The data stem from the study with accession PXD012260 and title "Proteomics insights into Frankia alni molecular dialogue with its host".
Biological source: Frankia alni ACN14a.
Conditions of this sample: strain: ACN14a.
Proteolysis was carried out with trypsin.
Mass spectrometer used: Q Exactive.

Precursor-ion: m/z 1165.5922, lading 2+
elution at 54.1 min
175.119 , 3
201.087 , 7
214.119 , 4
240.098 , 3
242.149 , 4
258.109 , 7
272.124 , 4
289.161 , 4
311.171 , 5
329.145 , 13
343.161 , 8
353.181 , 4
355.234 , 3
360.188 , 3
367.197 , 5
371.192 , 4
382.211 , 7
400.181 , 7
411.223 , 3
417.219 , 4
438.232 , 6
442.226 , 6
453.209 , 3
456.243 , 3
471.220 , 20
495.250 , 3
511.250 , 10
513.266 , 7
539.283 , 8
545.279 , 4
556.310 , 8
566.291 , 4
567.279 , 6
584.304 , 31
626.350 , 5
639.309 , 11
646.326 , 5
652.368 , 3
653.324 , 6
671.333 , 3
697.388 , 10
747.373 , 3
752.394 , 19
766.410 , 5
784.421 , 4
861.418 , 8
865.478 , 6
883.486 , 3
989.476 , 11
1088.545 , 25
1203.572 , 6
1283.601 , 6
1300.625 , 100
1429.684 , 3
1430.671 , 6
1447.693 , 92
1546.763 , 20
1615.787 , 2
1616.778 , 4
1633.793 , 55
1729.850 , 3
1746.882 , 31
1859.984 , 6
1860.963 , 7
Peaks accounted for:
175.119 → y1
289.161 → y2
417.219 → y3
545.279 → y4
646.326 → y5
747.373 → y6
861.418 → y7
989.476 → y8
1088.545 → y9
1203.572 → y10
1300.625 → y11
1447.693 → y12
1546.763 → y13
1633.793 → y14
1746.882 → y15
214.119 → b3
343.161 → b4
471.220 → b5
584.304 → b6
697.388 → b7
784.421 → b8
883.486 → b9
1283.601 → y11-NH3
1429.684 → y12-H2O
1430.671 → y12-NH3
1615.787 → y14-H2O
1616.778 → y14-NH3
1729.850 → y15-NH3
453.209 → b5-H2O
566.291 → b6-H2O
567.279 → b6-NH3
766.410 → b8-H2O
865.478 → b9-H2O
556.310 → a6
201.087 → internal-AE
240.098 → internal-EQ-H2O
242.149 → internal-QI
258.109 → internal-EQ
272.124 → internal-AAE
329.145 → internal-AEQ
353.181 → internal-EQI-H2O
355.234 → internal-QII
371.192 → internal-EQI
400.181 → internal-AAEQ
442.226 → internal-AEQI
Possible sequences:
#1 AAAEQIISVFPDVQNTTQQNR	0.99
Modified residues: none
Formula: C99H160N30O35
Explained intensity: 83%
From protein: Methyltransferase (FRAAL4035, Q0RIJ1)
Organism: Frankia alni
Precursor neutral mass: 2329.170 Da
Order taken from the database: none